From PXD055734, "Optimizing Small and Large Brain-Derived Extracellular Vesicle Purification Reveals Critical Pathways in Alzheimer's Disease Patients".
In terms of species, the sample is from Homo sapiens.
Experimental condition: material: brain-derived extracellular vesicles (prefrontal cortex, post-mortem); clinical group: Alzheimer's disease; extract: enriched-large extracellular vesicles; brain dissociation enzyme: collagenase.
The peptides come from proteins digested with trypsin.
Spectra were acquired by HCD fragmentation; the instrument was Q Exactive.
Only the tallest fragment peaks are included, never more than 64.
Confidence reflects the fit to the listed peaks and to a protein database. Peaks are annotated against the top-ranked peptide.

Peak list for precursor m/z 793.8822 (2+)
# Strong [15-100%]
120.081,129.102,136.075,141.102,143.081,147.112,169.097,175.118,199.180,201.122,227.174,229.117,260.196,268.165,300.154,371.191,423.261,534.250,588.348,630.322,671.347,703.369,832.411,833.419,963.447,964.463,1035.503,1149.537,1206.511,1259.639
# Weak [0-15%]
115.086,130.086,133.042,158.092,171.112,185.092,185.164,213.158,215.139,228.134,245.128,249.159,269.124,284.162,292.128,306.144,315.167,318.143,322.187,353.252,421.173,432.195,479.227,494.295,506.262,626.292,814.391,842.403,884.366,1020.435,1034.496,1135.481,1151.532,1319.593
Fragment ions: 147.112 = y1 +K; 479.227 = y4 +C[Carbamidomethyl]TA; 626.292 = y5 +F; 1020.435 = y9; 1135.481 = y10 +D; 1206.511 = y11 +A; 1319.593 = y12 +I; 169.097 = b2 +PA; 268.165 = b3 +V; 129.102 = y1-H2O; 130.086 = y1-NH3; 201.122 = y2-NH3; 141.102 = a2; 300.154 = int. IAD; 120.081 = Imm-F; 133.042 = Imm-C(cam); 136.075 = Imm-Y
Likeliest peptide: PAVIADSGSYFC[Carbamidomethyl]TAK - 99%
Formula: C70H107N17O23S; Share of listed intensity explained: 38%; Bond coverage: 8 of 14; Protein match: V-set and immunoglobulin domain-containing protein 4 (VSIG4, Q9Y279); Order not shown by the fragments: P1-A2, S7-Y10, C12-A14